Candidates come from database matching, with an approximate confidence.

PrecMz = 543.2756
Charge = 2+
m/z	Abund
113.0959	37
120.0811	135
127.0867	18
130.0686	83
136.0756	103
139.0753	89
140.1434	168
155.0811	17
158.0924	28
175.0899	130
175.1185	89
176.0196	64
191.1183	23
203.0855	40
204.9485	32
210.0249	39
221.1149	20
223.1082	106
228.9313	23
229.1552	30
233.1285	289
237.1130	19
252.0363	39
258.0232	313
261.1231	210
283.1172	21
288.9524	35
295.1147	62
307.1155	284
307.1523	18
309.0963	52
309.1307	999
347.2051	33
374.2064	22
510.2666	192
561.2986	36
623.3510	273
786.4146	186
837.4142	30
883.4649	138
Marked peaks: imm(Y) = 136.0756, y1-NH3 = 158.0924, a2 = 175.0899, y1 = 175.1185, b2 = 203.0855, y3 = 347.2051, int(PYI) = 374.2064, y4 = 510.2666, y5 = 623.3510, y6 = 786.4146, y7 = 883.4649
Match: MAPYIYTAR
P(correct): 99%
Mods: none
Formula: C50H76N12O13S
Precursor mass error: -0.8 ppm
Matched intensity: 27%
Backbone bonds with an ion: 6 of 8
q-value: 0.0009
Precursor neutral mass: 1084.537 Da

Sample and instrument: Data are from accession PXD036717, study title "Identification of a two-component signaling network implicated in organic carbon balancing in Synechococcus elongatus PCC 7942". Organism of origin: Synechococcus elongatus PCC 7942 = FACHB-805. Experimental condition: strain: PCC 7942; material: cells; genotype: sucrose export strain (CscB-SPS); extract: streptavidin-enriched biotinylated proteins; comparison: ManS-APEX2 bait versus parent strain without fusion. Peptides were produced with trypsin as the protease. The measurements were made on Q Exactive. The peak lists were processed by MaxQuant, which moves fragments of known charge to their 1+ m/z.